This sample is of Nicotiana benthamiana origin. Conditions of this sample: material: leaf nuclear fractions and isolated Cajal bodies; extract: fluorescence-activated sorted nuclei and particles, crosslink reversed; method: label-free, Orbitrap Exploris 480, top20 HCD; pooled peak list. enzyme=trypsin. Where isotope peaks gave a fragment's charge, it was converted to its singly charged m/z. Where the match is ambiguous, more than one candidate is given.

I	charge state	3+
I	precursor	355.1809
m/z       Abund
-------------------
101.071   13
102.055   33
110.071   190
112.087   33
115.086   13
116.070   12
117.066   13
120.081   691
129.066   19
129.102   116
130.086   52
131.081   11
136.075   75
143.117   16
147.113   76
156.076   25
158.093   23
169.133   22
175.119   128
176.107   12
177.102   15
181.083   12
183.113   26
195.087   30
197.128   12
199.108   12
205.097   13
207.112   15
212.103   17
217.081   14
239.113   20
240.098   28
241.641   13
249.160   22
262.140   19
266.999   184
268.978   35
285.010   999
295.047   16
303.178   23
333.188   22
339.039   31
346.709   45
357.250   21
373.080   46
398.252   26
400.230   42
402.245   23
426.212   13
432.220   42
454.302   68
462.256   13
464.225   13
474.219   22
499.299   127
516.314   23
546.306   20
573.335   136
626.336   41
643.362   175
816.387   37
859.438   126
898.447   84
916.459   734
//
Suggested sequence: FGSESRPQR
Probability: 98%
PTMs: none
Molecular formula: C44H70N16O15
Precursor mass error: +0.2 ppm
Explained intensity: 43%
Bonds covered: 6 of 8
Observed mass: 1062.521 Da
Residues whose order the peaks leave open: S3-E4, S5-R6
Peak identities: 916.459 is y8, 120.081 is imm F, 643.362 is y5, 175.119 is y1, 859.438 is y7, 898.447 is y8-H2O, 400.230 is y3, 626.336 is y5-NH3, 112.087 is imm R-NH3, 102.055 is imm E, 158.093 is y1-NH3, 303.178 is y2, 177.102 is a2, 217.081 is internal-SE, 205.097 is b2, 101.071 is imm Q